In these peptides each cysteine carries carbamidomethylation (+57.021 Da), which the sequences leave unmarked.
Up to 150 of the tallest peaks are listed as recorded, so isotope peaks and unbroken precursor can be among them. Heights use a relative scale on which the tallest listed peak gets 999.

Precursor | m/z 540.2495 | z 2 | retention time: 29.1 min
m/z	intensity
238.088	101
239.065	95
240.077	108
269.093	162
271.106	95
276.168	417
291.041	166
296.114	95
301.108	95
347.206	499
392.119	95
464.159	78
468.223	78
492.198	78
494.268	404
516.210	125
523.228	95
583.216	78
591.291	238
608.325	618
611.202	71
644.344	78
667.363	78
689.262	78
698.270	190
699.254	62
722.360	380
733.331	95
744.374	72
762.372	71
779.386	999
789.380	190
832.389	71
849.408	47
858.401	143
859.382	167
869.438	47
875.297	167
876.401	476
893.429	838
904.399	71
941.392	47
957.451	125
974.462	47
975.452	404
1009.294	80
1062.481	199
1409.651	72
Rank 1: DANGNNFATR
How sure: very high
Modified residues: none; Molecular formula: C43H66N16O17; Calculated mass: 1078.4792 Da; Backbone bonds with an ion: 7 of 9; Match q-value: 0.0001; Order not fixed by the main ion series: D1-A2, T9-R10
Fragment matches: 779.386 [y7], 893.429 [y8], 608.325 [y5], 347.206 [y3], 876.401 [y8-NH3], 276.168 [y2], 494.268 [y4], 722.360 [y6], 591.291 [y5-NH3]

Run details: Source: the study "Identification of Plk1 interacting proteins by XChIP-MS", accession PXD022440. Source species: Xenopus laevis. The study asks which chromatin-bound and nuclear proteins interact with Polo-like kinase 1 during unperturbed DNA replication in Xenopus egg extracts. Sperm nuclei replicated in extract for 15 or 60 minutes were cross-linked, their chromatin was sheared, and it was immunoprecipitated with anti-Plk1 or pre-immune control serum before shotgun proteomics. Recorded for this sample: material: chromatin immunoprecipitate from sperm nuclei replicated in egg extract; extract: formaldehyde cross-linked chromatin immunoprecipitation, in-gel tryptic digest. Proteins were digested with trypsin. Which instrument? TripleTOF 4600.